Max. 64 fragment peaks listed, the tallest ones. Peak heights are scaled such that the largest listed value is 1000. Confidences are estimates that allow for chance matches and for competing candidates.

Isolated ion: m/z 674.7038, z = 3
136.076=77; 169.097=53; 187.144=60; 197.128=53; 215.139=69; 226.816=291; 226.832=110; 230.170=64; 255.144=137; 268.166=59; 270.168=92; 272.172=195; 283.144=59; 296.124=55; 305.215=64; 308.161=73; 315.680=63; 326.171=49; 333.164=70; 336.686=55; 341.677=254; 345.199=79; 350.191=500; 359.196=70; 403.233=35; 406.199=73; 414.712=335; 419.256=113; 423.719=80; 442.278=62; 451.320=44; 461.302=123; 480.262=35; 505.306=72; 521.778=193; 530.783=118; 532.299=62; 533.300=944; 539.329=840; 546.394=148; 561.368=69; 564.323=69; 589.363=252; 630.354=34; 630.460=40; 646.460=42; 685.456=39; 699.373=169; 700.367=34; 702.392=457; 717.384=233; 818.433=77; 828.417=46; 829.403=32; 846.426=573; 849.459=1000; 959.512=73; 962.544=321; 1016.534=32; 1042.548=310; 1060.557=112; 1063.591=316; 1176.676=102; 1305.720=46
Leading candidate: [TMTpro]-NNPSELTIFYPAVPR
Assignment confidence: 0.99
PTMs: a TMTpro tag on the N-terminus
Explained intensity: 66%
Residues whose order the peaks leave open: A12-V13, P14-R15
Fragment annotation:
136.076=77 (imm(Y)); 169.097=53 (int(PA)); 187.144=60 (int(LT-CO)); 197.128=53 (int(VP)); 215.139=69 (int(LT)); 226.816=291 (?); 226.832=110 (?); 230.170=64 (?); 255.144=137 (y2-NH3); 268.166=59 (int(PAV)); 270.168=92 (y5^2); 272.172=195 (y2); 283.144=59 (?); 296.124=55 (?); 305.215=64 (whole tag); 308.161=73 (?); 315.680=63 (?); 326.171=49 (?); 333.164=70 (?); 336.686=55 (?); 341.677=254 (?); 345.199=79 (?); 350.191=500 (?); 359.196=70 (?); 403.233=35 (?); 406.199=73 (?); 414.712=335 (?); 419.256=113 (b1); 423.719=80 (?); 442.278=62 (y4); 451.320=44 (?); 461.302=123 (?); 480.262=35 (?); 505.306=72 (a2); 521.778=193 (?); 530.783=118 (?); 532.299=62 (y9^2); 533.300=944 (b2); 539.329=840 (y5); 546.394=148 (?); 561.368=69 (?); 564.323=69 (?); 589.363=252 (?); 630.354=34 (b3); 630.460=40 (?); 646.460=42 (?); 685.456=39 (?); 699.373=169 (b4-H2O); 700.367=34 (?); 702.392=457 (y6); 717.384=233 (b4); 818.433=77 (a5); 828.417=46 (b5-H2O); 829.403=32 (b5-NH3); 846.426=573 (b5); 849.459=1000 (y7); 959.512=73 (b6); 962.544=321 (y8); 1016.534=32 (?); 1042.548=310 (b7-H2O); 1060.557=112 (b7); 1063.591=316 (y9); 1176.676=102 (y10); 1305.720=46 (y11)

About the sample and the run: Proteolysis: trypsin. Measurements were performed with Orbitrap Fusion Lumos as the instrument.